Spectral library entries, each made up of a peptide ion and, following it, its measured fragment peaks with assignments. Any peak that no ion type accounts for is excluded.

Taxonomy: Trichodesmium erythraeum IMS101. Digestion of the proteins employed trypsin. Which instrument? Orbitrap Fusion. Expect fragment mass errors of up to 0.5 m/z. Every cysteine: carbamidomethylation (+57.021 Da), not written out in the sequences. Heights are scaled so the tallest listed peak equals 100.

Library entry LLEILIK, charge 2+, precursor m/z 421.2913
129.08 17 y1-H2O
147.16 31 y1
199.16 95 a2
227.23 31 b2
242.17 7 y2-H2O
260.16 54 y2
338.17 12 b3-H2O
356.12 100 b3
357.12 28 b3 M+1
373.29 24 y3
469.29 17 b4
470.25 7 b4 M+1
486.34 14 y4
597.39 7 y5-H2O
598.40 12 y5-NH3
615.40 41 y5
616.30 19 y5 M+1
728.42 22 y6
Estimated confidence: 99%

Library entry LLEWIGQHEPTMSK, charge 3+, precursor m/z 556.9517
147.05 25 y1
159.13 36 imm(W)
199.12 100 a2
227.20 34 b2
234.07 27 y2
365.19 22 y3
415.16 32 y7^2
507.67 22 y9^2
551.15 13 parent-H2O^3
563.27 66 y5
602.21 12 b10^2
657.31 16 y11^2
674.28 13 y6-H2O
692.26 16 y6
718.38 22 b12^2
721.82 14 y12^2
778.35 11 y13^2
829.36 30 y7
1014.41 70 y9
1015.41 32 y9 M+1
1127.43 26 y10
Estimated confidence: 99%

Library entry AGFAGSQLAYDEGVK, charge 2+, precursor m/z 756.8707
129.14 12 b2
136.13 39 imm(Y)
147.08 15 y1
246.19 5 y2
258.17 6 b3-H2O
276.13 68 b3
303.20 28 y3
319.15 10 a4
329.12 7 b4-H2O
347.18 8 b4
376.18 8 a5
386.23 6 b5-H2O
404.20 6 b5
414.24 16 y4-H2O
432.23 54 y4
433.26 11 y4 M+1
463.19 8 a6
473.22 8 b6-H2O
491.20 6 b6
547.21 35 y5
548.21 10 y5 M+1
601.25 7 b7-H2O
710.31 60 y6
711.30 19 y6 M+1
714.34 5 b8-H2O
781.35 100 y7
782.31 36 y7 M+1
894.37 66 y8
895.40 26 y8 M+1
1004.42 7 y9-H2O
1022.43 17 y9
1023.45 7 y9 M+1
1109.49 26 y10
1110.51 14 y10 M+1
1148.46 7 y11-H2O
1166.53 68 y11
1167.49 37 y11 M+1
1237.50 20 y12
1238.56 12 y12 M+1
Estimated confidence: 99%

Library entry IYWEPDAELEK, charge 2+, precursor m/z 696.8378
129.16 2 y1-H2O
136.12 34 imm(Y)
147.16 3 y1
159.16 35 imm(W)
249.21 37 a2
258.19 3 y2-H2O
276.18 4 y2
277.20 16 b2
389.24 12 y3
390.22 3 y3 M+1
401.17 5 y7^2
463.26 4 b3
518.27 7 y4
519.33 2 y4 M+1
589.32 24 y5
590.27 4 y5 M+1
592.27 4 b4
593.29 2 b4 M+1
704.31 6 y6
705.34 2 y6 M+1
783.38 5 y7-H2O
801.37 100 y7
802.35 34 y7 M+1
912.39 14 y8-H2O
930.40 15 y8
931.37 6 y8 M+1
1116.45 22 y9
1279.51 2 y10
Estimated confidence: 99%

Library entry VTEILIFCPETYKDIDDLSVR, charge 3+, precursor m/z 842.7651
136.07 18 imm(Y)
173.08 24 a2
183.07 51 b2-H2O
201.11 60 b2
312.16 66 b3-H2O
330.15 32 b3
344.16 39 y3-NH3
474.29 35 y4
538.26 19 b5-H2O
589.30 40 y5
662.91 18 y11^2
704.34 24 y6
727.83 19 y12^2
775.84 100 y13^2
817.41 37 y7
855.40 21 b14^2
856.33 66 y14^2
929.94 41 y15^2
932.41 44 y8
986.42 34 y16^2
1042.97 30 y17^2
1060.41 20 y9
1223.53 35 y10
1324.70 22 y11
1550.79 48 y13
Estimated confidence: 99%

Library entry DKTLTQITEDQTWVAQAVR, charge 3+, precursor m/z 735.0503
159.13 35 imm(W)
175.16 14 y1
244.10 14 b2
328.11 16 b3-NH3 or y3-NH3
345.18 26 y3 or b3
440.18 10 b4-H2O
458.22 11 b4
473.28 29 y4
541.26 11 b5-H2O
544.28 100 y5
545.30 37 y5 M+1
573.21 12 b10^2
587.27 10 y10^2
643.36 87 y6
644.30 41 y6 M+1
688.33 15 b12^2
800.35 17 b7
829.40 56 y7
930.51 21 y8
1030.54 10 b9
Estimated confidence: 99%